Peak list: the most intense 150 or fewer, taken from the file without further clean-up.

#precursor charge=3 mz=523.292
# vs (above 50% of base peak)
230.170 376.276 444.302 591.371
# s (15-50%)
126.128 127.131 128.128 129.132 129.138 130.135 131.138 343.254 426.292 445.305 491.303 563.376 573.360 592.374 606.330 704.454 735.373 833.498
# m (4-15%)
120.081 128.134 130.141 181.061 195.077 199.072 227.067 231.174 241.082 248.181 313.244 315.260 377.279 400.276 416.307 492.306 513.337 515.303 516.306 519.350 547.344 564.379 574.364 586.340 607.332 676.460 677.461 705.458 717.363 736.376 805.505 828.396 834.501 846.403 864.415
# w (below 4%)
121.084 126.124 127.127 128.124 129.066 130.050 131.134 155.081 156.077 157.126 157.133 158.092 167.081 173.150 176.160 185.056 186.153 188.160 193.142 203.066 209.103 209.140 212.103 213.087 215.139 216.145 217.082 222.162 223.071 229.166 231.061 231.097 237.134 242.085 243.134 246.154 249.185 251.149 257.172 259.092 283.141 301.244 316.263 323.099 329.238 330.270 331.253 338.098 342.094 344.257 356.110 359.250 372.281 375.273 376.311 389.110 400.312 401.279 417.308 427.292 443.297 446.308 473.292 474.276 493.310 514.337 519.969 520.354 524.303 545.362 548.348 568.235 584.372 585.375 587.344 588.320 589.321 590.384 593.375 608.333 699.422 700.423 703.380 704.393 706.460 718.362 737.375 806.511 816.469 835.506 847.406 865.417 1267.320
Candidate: [TMT6plex]-LTFLEEDDK[TMT6plex]
Confidence in the match: 0.99
Modifications: a TMT 6/10/11-plex tag on the N-terminus and a TMT 6/10/11-plex tag on K9
Molecular formula: C65[13C]8H116N12[15N]2O23
Monoisotopic mass: 1566.8547 Da
Cleavages seen: 8 of 8
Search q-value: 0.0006
Protein match: Dipeptidyl peptidase 3 (DPP3, Q9NY33)
Residues: 424-432
Species: Homo sapiens
Precursor neutral mass: 1566.854 Da
Matched peaks: y1 = 376.28 | y2 = 491.30 | y2++ = 246.15 | y3 = 606.33 | y4 = 735.37 | y5 = 864.42 | b1 = 343.25 | b2 = 444.30 | b3 = 591.37 | b4 = 704.45 | b5 = 833.50 | y1-NH3 = 359.25 | y2-H2O = 473.29 | y2-NH3 = 474.28 | y3-H2O = 588.32 | y4-H2O = 717.36 | y5-H2O = 846.40 | b2-H2O = 426.29 | b3-H2O = 573.36 | a1 = 315.26 | a2 = 416.31 | a3 = 563.38 | a4 = 676.46 | a5 = 805.51 | internal DD-CO = 203.07 | internal LE-CO = 215.14 | internal DD = 231.06 | internal EE-CO = 231.10 | internal EE-H2O = 241.08 | internal LE = 243.13 | internal EE = 259.09 | immonium F = 120.08 | whole tag = 230.17 | reporter ion = 126.12 | reporter ion = 126.13 | reporter ion = 127.13 | reporter ion = 127.13 | reporter ion = 128.12 | reporter ion = 128.13 | reporter ion = 128.13 | reporter ion = 129.13 | reporter ion = 129.14 | reporter ion = 130.14 | reporter ion = 130.14 | reporter ion = 131.13 | reporter ion = 131.14 | immonium F iso1 = 121.08 | internal LE-CO iso1 = 216.15 | whole tag iso1 = 231.17 | internal EE-H2O iso1 = 242.09 | a1 iso1 = 316.26 | b1 iso1 = 344.26 | y1 iso1 = 377.28 | a2 iso1 = 417.31 | b2-H2O iso1 = 427.29 | b2 iso1 = 445.31 | b2 iso2 = 446.31 | y2 iso1 = 492.31 | y2 iso2 = 493.31 | a3 iso1 = 564.38 | b3-H2O iso1 = 574.36 | y3-H2O iso1 = 589.32 | b3 iso1 = 592.37 | b3 iso2 = 593.38 | y3 iso1 = 607.33 | y3 iso2 = 608.33 | a4 iso1 = 677.46 | b4 iso1 = 705.46 | b4 iso2 = 706.46 | y4-H2O iso1 = 718.36 | y4 iso1 = 736.38 | y4 iso2 = 737.38 | a5 iso1 = 806.51 | b5 iso1 = 834.50 | b5 iso2 = 835.51 | y5-H2O iso1 = 847.41 | y5 iso1 = 865.42

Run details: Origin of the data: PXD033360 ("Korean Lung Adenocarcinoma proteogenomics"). This sample is of Homo sapiens origin. Sample details: material: lung tissue; clinical group: never-smoker lung adenocarcinoma without EGFR or ALK alteration; extract: tryptic peptides, high-pH reversed-phase fraction, global proteome; fraction: 17. The digesting enzyme was trypsin. Mass spectrometer: Q Exactive. Fragmentation method: HCD.